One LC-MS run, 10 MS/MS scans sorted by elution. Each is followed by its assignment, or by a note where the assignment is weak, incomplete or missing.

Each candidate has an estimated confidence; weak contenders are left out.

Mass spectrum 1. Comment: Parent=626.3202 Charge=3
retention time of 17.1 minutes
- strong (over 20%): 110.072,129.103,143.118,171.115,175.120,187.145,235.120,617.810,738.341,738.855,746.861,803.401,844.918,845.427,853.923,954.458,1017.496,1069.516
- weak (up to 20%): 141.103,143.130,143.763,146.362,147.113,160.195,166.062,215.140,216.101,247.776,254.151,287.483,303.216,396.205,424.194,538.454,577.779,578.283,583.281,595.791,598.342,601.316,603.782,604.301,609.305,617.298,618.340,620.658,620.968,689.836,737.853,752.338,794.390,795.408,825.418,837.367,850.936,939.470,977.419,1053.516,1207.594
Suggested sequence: GITINTAH[Oxidation]VEYETEKR (confidence 55%)
Ion assignments: 143.12 = a2; 746.86 = y12++; 853.92 = y14++; 187.15 = int(IT-CO); 803.40 = y13++; 954.46 = y7; 171.12 = b2; 845.43 = y14-NH3++; 738.34 = y12-NH3++; 110.07 = immonium H; 844.92 = y14-H2O++; 175.12 = y1; 689.84 = y11++; 215.14 = int(IT); 794.39 = y13-H2O++; 303.22 = y2; 620.66 = parent-NH3+++; 825.42 = y6; 737.85 = y12-H2O++; 1053.52 = y8; 603.78 = y9++; 216.10 = int(NT); 254.15 = b3-H2O

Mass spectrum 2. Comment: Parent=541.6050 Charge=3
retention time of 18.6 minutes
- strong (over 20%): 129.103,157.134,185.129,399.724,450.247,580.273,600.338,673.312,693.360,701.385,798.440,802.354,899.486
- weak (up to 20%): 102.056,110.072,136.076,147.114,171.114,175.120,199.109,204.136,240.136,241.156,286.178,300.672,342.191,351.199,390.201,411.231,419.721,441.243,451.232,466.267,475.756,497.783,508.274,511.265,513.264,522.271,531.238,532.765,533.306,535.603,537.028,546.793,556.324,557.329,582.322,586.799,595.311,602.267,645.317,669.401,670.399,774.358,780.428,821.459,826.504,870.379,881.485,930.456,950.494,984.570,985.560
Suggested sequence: unknown

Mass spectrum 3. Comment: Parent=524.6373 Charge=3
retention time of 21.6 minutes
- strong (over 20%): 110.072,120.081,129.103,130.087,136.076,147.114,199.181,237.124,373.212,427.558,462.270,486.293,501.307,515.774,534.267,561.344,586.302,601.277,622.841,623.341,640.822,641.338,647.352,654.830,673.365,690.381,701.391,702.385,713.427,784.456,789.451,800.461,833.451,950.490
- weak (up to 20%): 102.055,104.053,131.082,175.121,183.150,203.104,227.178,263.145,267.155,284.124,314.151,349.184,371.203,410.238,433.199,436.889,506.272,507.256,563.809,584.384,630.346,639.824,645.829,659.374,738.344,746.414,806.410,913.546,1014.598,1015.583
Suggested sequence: ILTTETLVAEKPEK (confidence 99%)
Molecular formula: C70H122N16O24
Bond coverage: 10 of 13
Termini: one end was not made by the enzyme
Order not shown by the fragments: T4-E5, P12-E13
Ion assignments: 199.18 = a2; 129.10 = y1-H2O; 701.39 = y6; 800.46 = y7; 673.37 = y12++; 373.21 = y3; 147.11 = y1; 501.31 = y4; 130.09 = y1-NH3; 623.34 = y11++ iso1; 622.84 = y11++; 1014.60 = y9; 659.37 = b6; 913.55 = y8; 227.18 = b2; 630.35 = y5; 102.06 = immonium E; 563.81 = y10-NH3++; 433.20 = int(TTET)

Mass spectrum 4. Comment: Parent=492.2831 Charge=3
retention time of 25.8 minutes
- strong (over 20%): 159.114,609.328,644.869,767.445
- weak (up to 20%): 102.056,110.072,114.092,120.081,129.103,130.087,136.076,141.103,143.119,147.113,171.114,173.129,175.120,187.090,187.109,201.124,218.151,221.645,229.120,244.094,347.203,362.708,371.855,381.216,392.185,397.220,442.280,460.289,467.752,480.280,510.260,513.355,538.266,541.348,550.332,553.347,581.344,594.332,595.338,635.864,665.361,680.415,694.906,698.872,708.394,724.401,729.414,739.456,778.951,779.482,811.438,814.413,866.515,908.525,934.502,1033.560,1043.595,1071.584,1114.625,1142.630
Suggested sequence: SVVRVPEVVEYAK (confidence 99%)
Molecular formula: C67H111N17O20
Bond coverage: 10 of 12
Termini: one end was not made by the enzyme
Order not shown by the fragments: S1-V2, P6-E7
Ion assignments: 644.87 = y11++; 159.11 = a2; 767.45 = b7; 609.33 = y5; 187.11 = b2; 136.08 = immonium Y; 147.11 = y1; 129.10 = y1-H2O; 510.26 = y4; 218.15 = y2; 381.22 = y3; 541.35 = b5; 708.39 = y6; 595.34 = y10++; 130.09 = y1-NH3; 866.52 = b8; 442.28 = b4; 635.86 = y11-H2O++; 229.12 = int(EV); 513.36 = a5; 739.46 = a7; 201.12 = y2-NH3; 221.65 = b4++; 1033.56 = y9; 102.06 = immonium E; 467.75 = y8++; 392.19 = int(VEY); 934.50 = y8

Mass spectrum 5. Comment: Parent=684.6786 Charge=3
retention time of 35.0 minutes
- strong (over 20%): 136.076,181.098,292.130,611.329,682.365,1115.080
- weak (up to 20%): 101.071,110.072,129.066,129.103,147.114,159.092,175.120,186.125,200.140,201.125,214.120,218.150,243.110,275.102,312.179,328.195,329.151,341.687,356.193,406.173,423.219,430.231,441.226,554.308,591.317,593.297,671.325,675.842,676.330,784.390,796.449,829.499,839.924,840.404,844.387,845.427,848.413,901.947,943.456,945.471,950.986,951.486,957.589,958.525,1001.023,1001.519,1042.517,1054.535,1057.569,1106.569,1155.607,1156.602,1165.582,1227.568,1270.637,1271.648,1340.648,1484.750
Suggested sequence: GANIQNILDFEKDYPDAK at M+1 (confidence 99%)
Molecular formula: C91H139N23O31
Bond coverage: 10 of 17
Order not shown by the fragments: G1-A2, N6-I7, D9-D13, P15-D16
Ion assignments: 136.08 = immonium Y; 243.11 = b3; 129.10 = y1-H2O; 218.15 = y2; 200.14 = y2-H2O; 101.07 = a2; 129.07 = b2; 430.23 = y4; 356.19 = b4; 201.13 = y2-NH3; 784.39 = y13++; 1227.57 = y10; 1340.65 = y11; 848.41 = y14++; 593.30 = y5; 147.11 = y1

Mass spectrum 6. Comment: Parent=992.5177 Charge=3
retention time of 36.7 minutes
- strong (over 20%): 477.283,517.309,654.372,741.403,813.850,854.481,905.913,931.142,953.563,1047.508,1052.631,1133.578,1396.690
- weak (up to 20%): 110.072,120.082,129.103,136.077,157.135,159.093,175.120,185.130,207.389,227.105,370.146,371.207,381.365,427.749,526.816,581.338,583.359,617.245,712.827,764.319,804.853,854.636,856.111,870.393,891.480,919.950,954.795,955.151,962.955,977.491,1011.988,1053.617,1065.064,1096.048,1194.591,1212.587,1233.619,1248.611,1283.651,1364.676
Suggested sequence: unidentified

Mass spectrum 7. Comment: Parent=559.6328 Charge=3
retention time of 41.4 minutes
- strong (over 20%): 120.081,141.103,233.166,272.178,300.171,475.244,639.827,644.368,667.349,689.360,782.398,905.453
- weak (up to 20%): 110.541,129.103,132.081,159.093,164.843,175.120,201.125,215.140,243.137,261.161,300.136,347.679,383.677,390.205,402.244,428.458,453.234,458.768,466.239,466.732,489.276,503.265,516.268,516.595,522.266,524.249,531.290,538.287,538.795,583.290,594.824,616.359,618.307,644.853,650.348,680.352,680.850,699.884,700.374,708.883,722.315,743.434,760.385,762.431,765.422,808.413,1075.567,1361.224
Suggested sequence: LWVITDPAVIEQVR with a potassium ion in place of a proton (+37.956 Da) (unlocalised) (confidence 90%)
Ion assignments: 689.36 = y12++; 300.17 = b2; 639.83 = y11++; 782.40 = y13++; 644.37 = y5; 272.18 = a2; 524.25 = y9-NH3++; 159.09 = immonium W; 175.12 = y1; 531.29 = y4; 583.29 = y10++; 680.85 = y12-NH3++; 402.24 = y3; 680.35 = y12-H2O++; 743.43 = y6

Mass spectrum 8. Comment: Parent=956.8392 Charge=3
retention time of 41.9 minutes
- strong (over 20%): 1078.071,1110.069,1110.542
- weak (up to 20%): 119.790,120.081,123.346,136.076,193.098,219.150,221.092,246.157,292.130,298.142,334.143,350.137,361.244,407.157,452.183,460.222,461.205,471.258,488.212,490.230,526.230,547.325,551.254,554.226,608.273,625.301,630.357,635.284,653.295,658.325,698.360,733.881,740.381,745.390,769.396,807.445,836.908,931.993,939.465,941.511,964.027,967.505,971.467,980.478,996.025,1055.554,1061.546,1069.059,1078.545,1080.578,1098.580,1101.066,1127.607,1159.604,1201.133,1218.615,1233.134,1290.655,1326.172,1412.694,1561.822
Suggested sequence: ETIED[Methyl]LRGGLPAEAALYNPVDVLGDAR (confidence 15%) / E[Methyl]TIEDLRGGLPAEAALYNPVDVLGDAR (confidence 5%) / ETIE[Methyl]DLRGGLPAEAALYNPVDVLGDAR (confidence 5%) / ETIEDLR[Methyl]GGLPAEAALYNPVDVLGDAR (confidence 5%)
Too few site-determining ions to place the modification firmly.
Ion assignments (best match): 941.51 = y9; 1098.58 = b10; 1055.55 = y10; 1218.62 = y11; 136.08 = immonium Y; 733.88 = b14++; 698.36 = b13++; 1069.06 = y21-NH3++; 246.16 = y2; 769.40 = b15++; 1080.58 = b10-H2O; 630.36 = y6; 745.39 = y7; 471.26 = y9++

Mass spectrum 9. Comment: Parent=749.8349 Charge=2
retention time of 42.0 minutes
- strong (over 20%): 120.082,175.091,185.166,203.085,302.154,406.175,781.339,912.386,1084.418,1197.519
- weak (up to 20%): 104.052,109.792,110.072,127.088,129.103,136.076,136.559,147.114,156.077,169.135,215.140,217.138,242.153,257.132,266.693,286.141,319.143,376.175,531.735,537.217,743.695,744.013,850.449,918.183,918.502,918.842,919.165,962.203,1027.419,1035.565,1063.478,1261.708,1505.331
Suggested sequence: AMVIGDMPFMSYH (confidence 99%)
Molecular formula: C67H99N15O18S3
Bond coverage: 10 of 12
Termini: one end was not made by the enzyme
Order not shown by the fragments: A1-M2, P8-F9
Ion assignments: 203.09 = b2; 302.15 = b3; 1084.42 = y9; 781.34 = y6; 175.09 = a2; 1197.52 = y10; 406.18 = y3; 912.39 = y7; 120.08 = immonium F; 156.08 = y1; 136.08 = immonium Y; 537.22 = y4; 319.14 = y2; 1027.42 = y8; 110.07 = immonium H; 286.14 = int(IGD); 376.18 = int(MPF); 104.05 = immonium M

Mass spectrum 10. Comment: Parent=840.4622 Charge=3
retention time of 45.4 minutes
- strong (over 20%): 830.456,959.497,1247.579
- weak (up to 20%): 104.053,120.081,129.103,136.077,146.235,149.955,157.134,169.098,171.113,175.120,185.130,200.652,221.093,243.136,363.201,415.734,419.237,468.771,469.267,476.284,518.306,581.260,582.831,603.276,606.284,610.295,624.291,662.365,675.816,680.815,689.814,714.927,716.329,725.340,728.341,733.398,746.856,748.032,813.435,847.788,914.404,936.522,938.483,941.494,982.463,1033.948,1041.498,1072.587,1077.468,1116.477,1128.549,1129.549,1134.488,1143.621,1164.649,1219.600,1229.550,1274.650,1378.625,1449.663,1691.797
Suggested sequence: RINGAPDLVVEILSPGTGYYDLR at M+1 (confidence 50%)
Ion assignments: 1041.50 = y9; 136.08 = immonium Y; 1129.55 = y10 iso1; 1128.55 = y10; 468.77 = b9++; 936.52 = b9; 1164.65 = b11; 419.24 = b8++; 175.12 = y1; 518.31 = b10++; 582.83 = b11++

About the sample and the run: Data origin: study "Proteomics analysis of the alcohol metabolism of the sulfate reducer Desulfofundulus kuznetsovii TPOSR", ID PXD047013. Sample: Desulfofundulus sp. TPOSR. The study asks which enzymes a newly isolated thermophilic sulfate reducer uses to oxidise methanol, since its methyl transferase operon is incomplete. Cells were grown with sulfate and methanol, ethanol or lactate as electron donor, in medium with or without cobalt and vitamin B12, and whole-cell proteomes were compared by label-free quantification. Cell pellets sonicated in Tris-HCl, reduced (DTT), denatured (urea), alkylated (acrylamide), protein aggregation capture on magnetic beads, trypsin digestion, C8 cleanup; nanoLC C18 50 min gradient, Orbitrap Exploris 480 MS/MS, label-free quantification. Sample conditions: strain: TPOSR (DSM 110707); genome: GCF_011393055.1; material: cells; treatment: lactate (20 mM) as electron donor; time: mid-exponential phase. Cleavage enzyme: trypsin. Note that the data were acquired on Orbitrap Exploris 480 with HCD fragmentation.